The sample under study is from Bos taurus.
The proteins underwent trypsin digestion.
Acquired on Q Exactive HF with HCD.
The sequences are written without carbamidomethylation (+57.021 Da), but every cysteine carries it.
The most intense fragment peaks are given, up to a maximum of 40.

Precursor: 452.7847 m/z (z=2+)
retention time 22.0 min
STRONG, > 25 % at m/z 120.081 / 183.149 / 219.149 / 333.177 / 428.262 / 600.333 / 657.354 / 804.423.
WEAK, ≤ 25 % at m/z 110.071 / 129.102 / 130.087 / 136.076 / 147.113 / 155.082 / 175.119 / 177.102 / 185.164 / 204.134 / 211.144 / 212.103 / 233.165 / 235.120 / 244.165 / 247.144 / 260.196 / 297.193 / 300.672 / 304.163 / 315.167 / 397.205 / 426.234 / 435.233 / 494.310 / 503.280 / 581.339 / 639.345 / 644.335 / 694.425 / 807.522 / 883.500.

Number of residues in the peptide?
Residues: 8.

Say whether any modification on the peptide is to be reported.
No, none.

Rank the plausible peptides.
PLISPHIK (prob. 0.99)

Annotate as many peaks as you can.
imm(H) 110.071
y1-H2O 129.102
y1-NH3 130.087
y1 147.113
a2 183.149
b2 211.144
y2 260.196
y4 494.310
y5 581.339
y6 694.425
y7 807.522

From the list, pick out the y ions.
y1, y2, y4, y5, y6 and y7.